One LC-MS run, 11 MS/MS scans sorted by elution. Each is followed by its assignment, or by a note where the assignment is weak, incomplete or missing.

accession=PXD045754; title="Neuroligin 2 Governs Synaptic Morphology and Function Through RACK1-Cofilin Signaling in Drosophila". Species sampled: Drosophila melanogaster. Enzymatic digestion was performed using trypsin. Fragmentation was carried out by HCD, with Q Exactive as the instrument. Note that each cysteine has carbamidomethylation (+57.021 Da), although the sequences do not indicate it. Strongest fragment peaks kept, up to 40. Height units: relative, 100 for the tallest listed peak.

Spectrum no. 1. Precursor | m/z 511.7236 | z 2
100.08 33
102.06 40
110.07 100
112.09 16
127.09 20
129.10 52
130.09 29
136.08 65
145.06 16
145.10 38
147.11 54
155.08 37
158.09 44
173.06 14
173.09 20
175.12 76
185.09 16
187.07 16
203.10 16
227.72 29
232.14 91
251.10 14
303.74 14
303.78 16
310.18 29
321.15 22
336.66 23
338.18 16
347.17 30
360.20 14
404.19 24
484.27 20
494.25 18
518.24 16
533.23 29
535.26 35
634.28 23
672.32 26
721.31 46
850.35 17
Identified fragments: 175.12 = y1+ | 232.14 = y2+ | 347.17 = y3+ | 533.23 = y5+ | 634.28 = y6+ | 721.31 = y7+ | 850.35 = y8+ | 173.09 = b2+ | 158.09 = y1-NH3+ | 155.08 = b2-H2O+ | 145.10 = a2+ | 102.06 = immonium E | 112.09 = immonium R-NH3
Shortlist:
- ATESTGEDGR (confidence 99%)
Precursor error: +1.4 ppm; Cleavages seen: 7 of 9; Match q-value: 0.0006; Neutral mass: 1021.433 Da

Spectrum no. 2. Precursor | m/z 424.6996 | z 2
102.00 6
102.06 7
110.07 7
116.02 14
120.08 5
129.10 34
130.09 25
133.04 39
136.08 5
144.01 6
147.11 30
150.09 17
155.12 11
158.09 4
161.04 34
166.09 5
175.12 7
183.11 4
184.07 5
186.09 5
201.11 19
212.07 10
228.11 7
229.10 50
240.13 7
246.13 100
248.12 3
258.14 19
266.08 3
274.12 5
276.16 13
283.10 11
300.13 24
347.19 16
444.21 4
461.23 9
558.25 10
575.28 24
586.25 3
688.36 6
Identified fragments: 147.11 = y1+ | 276.16 = y2+ | 347.19 = y3+ | 461.23 = y4+ | 575.28 = y5+ | 688.36 = y6+ | 274.12 = b2+ | 129.10 = y1-H2O+ | 130.09 = y1-NH3+ | 258.14 = y2-H2O+ | 444.21 = y4-NH3+ | 558.25 = y5-NH3+ | 133.04 = a1+ | 246.13 = a2+ | 158.09 = int(NA-CO) | 186.09 = int(NA) | 300.13 = int(NNA) | 102.06 = immonium E
Shortlist:
- CINNAEK (confidence 99%)
Precursor error: -1.4 ppm; Cleavages seen: 6 of 6; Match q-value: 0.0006; Neutral mass: 847.385 Da

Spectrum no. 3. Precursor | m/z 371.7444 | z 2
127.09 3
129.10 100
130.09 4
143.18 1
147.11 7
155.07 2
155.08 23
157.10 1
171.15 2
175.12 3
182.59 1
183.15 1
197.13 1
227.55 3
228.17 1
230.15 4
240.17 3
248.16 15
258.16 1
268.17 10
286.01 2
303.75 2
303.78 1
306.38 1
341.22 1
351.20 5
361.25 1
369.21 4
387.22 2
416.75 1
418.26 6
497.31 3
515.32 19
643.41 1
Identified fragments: 147.11 = y1+ | 248.16 = y2+ | 361.25 = y3+ | 418.26 = y4+ | 515.32 = y5+ | 258.16 = y5++ | 643.41 = y6+ | 228.17 = b2+ | 129.10 = y1-H2O+ | 130.09 = y1-NH3+ | 230.15 = y2-H2O+ | 497.31 = y5-H2O+ | 268.17 = int(PGI) | 369.21 = int(PGIT)
Shortlist:
- VKPGITK (confidence 99%)
Precursor error: -0.8 ppm; Cleavages seen: 6 of 6; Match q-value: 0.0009; Organism: Drosophila melanogaster; Neutral mass: 741.474 Da

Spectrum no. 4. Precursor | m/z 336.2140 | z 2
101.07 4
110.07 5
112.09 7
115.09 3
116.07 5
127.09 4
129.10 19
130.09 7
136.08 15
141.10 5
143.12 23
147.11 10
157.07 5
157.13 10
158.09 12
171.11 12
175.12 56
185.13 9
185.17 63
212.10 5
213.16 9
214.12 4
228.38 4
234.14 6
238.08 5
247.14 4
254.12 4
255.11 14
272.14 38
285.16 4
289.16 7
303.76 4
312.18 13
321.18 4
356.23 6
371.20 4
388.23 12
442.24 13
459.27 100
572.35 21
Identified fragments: 175.12 = y1+ | 289.16 = y3+ | 459.27 = y5+ | 572.35 = y6+ | 213.16 = b2+ | 158.09 = y1-NH3+ | 272.14 = y3-NH3+ | 442.24 = y5-NH3+ | 185.17 = a2+ | 143.12 = int(LG-CO) | 171.11 = int(LG) | 285.16 = int(LGGG) | 112.09 = immonium R-NH3
Shortlist:
- VILGGGR (confidence 40%)
- VLIGGGR (confidence 40%)
These differ only by I and L, which have the same mass.
Neutral mass: 670.413 Da

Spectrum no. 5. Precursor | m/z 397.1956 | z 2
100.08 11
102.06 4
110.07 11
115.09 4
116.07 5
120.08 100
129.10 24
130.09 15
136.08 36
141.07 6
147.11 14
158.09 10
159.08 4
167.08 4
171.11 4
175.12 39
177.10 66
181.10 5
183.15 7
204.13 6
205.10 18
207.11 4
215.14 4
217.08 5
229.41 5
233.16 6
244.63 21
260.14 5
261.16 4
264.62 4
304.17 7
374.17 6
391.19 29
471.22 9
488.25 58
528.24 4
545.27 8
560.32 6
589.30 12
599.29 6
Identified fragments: 175.12 = y1+ | 304.17 = y2+ | 391.19 = y3+ | 488.25 = y4+ | 244.63 = y4++ | 589.30 = y5+ | 205.10 = b2+ | 158.09 = y1-NH3+ | 374.17 = y3-NH3+ | 471.22 = y4-NH3+ | 177.10 = a2+ | 217.08 = int(SE) | 102.06 = immonium E | 120.08 = immonium F
Shortlist:
- GFTPSER (confidence 98%)
Precursor error: +0.0 ppm; Cleavages seen: 5 of 6; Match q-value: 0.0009; Organism: Drosophila melanogaster; Neutral mass: 792.377 Da

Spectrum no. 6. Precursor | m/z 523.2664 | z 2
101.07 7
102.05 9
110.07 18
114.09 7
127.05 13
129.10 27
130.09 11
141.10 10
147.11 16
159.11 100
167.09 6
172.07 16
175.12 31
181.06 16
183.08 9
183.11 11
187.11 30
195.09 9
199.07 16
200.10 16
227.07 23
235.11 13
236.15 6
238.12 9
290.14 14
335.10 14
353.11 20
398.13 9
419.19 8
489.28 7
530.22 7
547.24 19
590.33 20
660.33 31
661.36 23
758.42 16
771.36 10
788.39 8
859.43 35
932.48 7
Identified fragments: 175.12 = y1+ | 290.14 = y2+ | 419.19 = y3+ | 547.24 = y4+ | 660.33 = y5+ | 788.39 = y6+ | 859.43 = y7+ | 187.11 = b2+ | 530.22 = y4-NH3+ | 771.36 = y6-NH3+ | 159.11 = a2+ | 200.10 = int(AQ) | 101.07 = immonium Q | 102.05 = immonium E
Shortlist:
- SVAQLQEDR (confidence 99%)
Precursor error: -1.7 ppm; Cleavages seen: 7 of 8; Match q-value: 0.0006; Organism: Drosophila melanogaster; Neutral mass: 1044.518 Da
Likely also present: LSSPATLNSR (2+), giving 489.28 = y4+ | 590.33 = y5+ | 758.42 = y7+ | 932.48 = y9+

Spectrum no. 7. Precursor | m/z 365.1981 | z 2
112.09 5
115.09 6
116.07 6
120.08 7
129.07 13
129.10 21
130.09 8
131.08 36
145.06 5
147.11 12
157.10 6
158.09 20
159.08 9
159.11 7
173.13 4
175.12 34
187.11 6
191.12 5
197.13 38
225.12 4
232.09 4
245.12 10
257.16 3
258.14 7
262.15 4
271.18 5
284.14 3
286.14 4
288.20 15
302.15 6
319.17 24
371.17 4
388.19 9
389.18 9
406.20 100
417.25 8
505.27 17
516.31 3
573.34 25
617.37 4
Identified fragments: 175.12 = y1+ | 262.15 = y2+ | 319.17 = y3+ | 406.20 = y4+ | 505.27 = y5+ | 225.12 = b2+ | 158.09 = y1-NH3+ | 245.12 = y2-NH3+ | 302.15 = y3-NH3+ | 388.19 = y4-H2O+ | 389.18 = y4-NH3+ | 197.13 = a2+ | 145.06 = int(SG) | 159.11 = int(VS-CO) | 187.11 = int(VS) | 232.09 = int(SGS) | 112.09 = immonium R-NH3
Shortlist:
- [-17.0265]-QIVSGSR (confidence 99%)
Precursor error: -0.1 ppm; Cleavages seen: 5 of 6; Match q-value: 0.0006; Organism: Drosophila melanogaster; Neutral mass: 728.382 Da

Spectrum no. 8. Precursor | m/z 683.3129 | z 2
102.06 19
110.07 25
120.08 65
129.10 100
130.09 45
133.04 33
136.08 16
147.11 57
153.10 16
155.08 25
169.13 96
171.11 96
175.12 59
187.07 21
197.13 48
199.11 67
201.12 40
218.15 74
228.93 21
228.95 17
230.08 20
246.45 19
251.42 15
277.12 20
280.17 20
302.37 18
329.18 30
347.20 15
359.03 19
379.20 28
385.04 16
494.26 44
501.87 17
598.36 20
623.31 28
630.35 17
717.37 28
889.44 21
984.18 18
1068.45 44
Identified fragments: 147.11 = y1+ | 218.15 = y2+ | 347.20 = y3+ | 494.26 = y4+ | 623.31 = y5+ | 1068.45 = y9+ | 199.11 = b2+ | 129.10 = y1-H2O+ | 130.09 = y1-NH3+ | 201.12 = y2-NH3+ | 329.18 = y3-H2O+ | 280.17 = b3-H2O+ | 171.11 = a2+ | 169.13 = int(PV-CO) | 197.13 = int(PV) | 230.08 = int(ND) | 277.12 = int(EF) | 102.06 = immonium E | 120.08 = immonium F
Shortlist:
- TPVTNDDEFEAK (confidence 99%)
Precursor error: +1.2 ppm; Cleavages seen: 7 of 11; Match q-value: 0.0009; Organism: Drosophila melanogaster; Neutral mass: 1364.611 Da

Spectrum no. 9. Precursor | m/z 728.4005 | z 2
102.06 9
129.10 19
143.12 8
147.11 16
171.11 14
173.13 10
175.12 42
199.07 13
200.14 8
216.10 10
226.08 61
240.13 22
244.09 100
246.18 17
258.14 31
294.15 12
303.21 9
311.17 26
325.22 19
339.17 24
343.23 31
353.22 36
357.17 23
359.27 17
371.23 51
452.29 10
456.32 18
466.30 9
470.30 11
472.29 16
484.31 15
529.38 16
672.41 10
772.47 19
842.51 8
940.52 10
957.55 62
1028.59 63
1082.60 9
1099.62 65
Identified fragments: 175.12 = y1+ | 303.21 = y2+ | 529.38 = y4+ | 772.47 = y6+ | 957.55 = y8+ | 1028.59 = y9+ | 1099.62 = y10+ | 244.09 = b2+ | 357.17 = b3+ | 940.52 = y8-NH3+ | 1082.60 = y10-NH3+ | 226.08 = b2-H2O+ | 339.17 = b3-H2O+ | 102.06 = a1+ | 216.10 = a2+ | 484.31 = int(ELLK)
Shortlist:
- ENIAAGQNELLKR (confidence 99%)
Precursor error: +1.6 ppm; Cleavages seen: 8 of 12; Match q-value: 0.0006; Neutral mass: 1454.786 Da

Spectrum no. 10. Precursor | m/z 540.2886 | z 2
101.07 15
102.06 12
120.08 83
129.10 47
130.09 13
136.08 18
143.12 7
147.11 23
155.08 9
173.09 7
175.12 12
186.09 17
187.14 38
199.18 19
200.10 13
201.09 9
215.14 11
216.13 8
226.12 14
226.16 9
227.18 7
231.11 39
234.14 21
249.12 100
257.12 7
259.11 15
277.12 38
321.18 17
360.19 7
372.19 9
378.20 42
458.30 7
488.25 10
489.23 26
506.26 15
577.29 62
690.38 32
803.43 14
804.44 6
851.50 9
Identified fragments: 147.11 = y1+ | 234.14 = y2+ | 321.18 = y3+ | 378.20 = y4+ | 506.26 = y5+ | 577.29 = y6+ | 690.38 = y7+ | 277.12 = b2+ | 129.10 = y1-H2O+ | 130.09 = y1-NH3+ | 216.13 = y2-H2O+ | 360.19 = y4-H2O+ | 488.25 = y5-H2O+ | 489.23 = y5-NH3+ | 259.11 = b2-H2O+ | 372.19 = b3-H2O+ | 102.06 = a1+ | 249.12 = a2+ | 199.18 = int(II-CO) | 200.10 = int(AQ) | 227.18 = int(II) | 257.12 = int(AQG) | 101.07 = immonium Q | 120.08 = immonium F
Shortlist:
- EFIIAQGSSK (confidence 99%)
Precursor error: -3.0 ppm; Cleavages seen: 8 of 9; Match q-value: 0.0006; Organism: Drosophila melanogaster; Neutral mass: 1078.563 Da

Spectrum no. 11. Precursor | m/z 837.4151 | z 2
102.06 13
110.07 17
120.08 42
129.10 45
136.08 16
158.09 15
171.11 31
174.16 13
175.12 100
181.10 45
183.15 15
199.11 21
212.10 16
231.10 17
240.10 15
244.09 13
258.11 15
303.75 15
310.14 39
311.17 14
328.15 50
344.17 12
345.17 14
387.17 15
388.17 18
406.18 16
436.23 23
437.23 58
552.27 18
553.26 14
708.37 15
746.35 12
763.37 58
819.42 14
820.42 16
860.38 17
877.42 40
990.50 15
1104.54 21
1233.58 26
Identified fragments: 175.12 = y1+ | 763.37 = y6+ | 877.42 = y7+ | 990.50 = y8+ | 1104.54 = y9+ | 1233.58 = y10+ | 199.11 = b2+ | 328.15 = b3+ | 158.09 = y1-NH3+ | 746.35 = y6-NH3+ | 860.38 = y7-NH3+ | 181.10 = b2-H2O+ | 310.14 = b3-H2O+ | 171.11 = a2+ | 212.10 = int(NP) | 231.10 = int(TE) | 244.09 = int(EN) | 311.17 = int(PNV) | 102.06 = immonium E | 136.08 = immonium Y
Shortlist:
- PTEIENINPNVYDR (confidence 90%)
Precursor error: +6.0 ppm; Cleavages seen: 8 of 13; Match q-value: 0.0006; Neutral mass: 1672.816 Da